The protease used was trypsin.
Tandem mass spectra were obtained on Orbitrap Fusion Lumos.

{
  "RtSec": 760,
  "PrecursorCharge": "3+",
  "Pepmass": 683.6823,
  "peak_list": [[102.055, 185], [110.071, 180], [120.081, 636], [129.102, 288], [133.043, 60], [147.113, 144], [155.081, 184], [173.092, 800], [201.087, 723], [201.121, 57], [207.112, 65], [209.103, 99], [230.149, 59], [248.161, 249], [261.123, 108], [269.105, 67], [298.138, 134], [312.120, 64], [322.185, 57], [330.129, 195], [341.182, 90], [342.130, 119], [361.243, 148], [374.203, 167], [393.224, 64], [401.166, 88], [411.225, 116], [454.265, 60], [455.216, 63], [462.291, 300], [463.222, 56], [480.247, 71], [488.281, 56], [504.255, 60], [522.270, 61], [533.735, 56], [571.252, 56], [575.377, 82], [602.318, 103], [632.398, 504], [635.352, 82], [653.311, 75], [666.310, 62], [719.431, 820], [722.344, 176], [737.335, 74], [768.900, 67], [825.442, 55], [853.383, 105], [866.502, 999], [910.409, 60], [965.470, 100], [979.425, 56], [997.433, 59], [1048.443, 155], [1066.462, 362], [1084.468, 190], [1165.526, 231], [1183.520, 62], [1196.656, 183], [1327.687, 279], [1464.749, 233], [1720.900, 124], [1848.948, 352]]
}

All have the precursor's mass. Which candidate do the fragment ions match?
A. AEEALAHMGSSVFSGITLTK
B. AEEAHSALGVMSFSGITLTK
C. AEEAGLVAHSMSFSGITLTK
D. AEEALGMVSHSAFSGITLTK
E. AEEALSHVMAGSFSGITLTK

AEEALAHMGSSVFSGITLTK, labeled A. The b and y ion matches total 20 for A, 14 for B, 14 for C, 13 for D and 13 for E.

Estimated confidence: secure
Fragment annotation: 866.502 y8+ | 719.431 y7+ | 173.092 a2+ | 201.087 b2+ | 120.081 imm. F | 632.398 y6+ | 1066.462 b11-H2O+ | 1848.948 y18+ | 462.291 y4+ | 129.102 y1-H2O+ | 1327.687 y13+ | 248.161 y2+ | 1464.749 y14+ | 1165.526 b12-H2O+ | 330.129 b3+ | 1084.468 b11+ | 102.055 imm. E | 1196.656 y12+ | 110.071 imm. H | 722.344 b7+ | 361.243 y3+ | 147.113 y1+ | 853.383 b8+ | 209.103 internal AH | 401.166 b4+ | 575.377 y5+ | 269.105 internal HM | 312.120 b3-H2O+ | 393.224 internal ALAH | 910.409 b9+ | 230.149 y2-H2O+ | 997.433 b10+ | 322.185 internal LAH | 533.735 b11-H2O++ | 979.425 b10-H2O+